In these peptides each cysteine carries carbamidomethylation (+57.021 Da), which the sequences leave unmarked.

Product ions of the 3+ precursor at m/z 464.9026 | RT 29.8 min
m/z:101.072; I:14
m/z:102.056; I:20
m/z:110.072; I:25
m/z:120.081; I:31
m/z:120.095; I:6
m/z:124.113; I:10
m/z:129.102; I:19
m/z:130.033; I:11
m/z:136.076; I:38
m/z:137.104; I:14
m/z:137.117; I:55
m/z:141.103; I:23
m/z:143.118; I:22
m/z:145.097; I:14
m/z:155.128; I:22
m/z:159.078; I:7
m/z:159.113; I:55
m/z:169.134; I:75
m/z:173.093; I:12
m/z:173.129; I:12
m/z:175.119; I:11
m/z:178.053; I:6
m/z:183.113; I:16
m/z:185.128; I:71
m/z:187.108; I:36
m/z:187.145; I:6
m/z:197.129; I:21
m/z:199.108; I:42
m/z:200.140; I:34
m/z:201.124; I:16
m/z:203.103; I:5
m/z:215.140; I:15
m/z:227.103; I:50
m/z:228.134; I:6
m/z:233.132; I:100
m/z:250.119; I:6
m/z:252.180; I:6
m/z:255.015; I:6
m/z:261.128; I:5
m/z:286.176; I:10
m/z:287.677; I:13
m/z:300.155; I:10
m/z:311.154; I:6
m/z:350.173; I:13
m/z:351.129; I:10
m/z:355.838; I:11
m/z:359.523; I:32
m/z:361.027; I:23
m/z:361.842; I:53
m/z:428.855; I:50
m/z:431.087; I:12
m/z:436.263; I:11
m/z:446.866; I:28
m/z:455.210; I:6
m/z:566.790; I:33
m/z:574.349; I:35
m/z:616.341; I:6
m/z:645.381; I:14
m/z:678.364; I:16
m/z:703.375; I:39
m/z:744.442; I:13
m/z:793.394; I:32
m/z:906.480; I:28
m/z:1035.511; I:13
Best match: M[Oxidation]LPEIDQNK[Label:13C(6)15N(2)]DR[Label:13C(6)15N(4)]
Reliability: 99%
Formula: C44[13C]12H95N11[15N]6O21S; Monoisotopic mass: 1391.6834 Da; Error: +1.9 ppm; Explained intensity: 26%; Cleavages seen: 8 of 10
Fragment matches: 101.072 Q immonium | 102.056 E immonium | 185.128 y1 | 197.129 b2-CH4SO | 233.132 a2 | 261.128 b2 | 300.155 y2 | 436.263 y3 | 566.790 y9++ | 678.364 y5 | 793.394 y6 | 906.480 y7 | 1035.511 y8

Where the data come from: Conditions of this sample: organism: Homo sapiens; hepatitis C virus; strain: Huh7.5; material: cell lysate streptavidin pull-down; extract: biotinylated proteins, streptavidin enrichment, in-gel trypsin digest. Cleavage enzyme: trypsin. Fragment spectra were generated by HCD and measured on Q Exactive.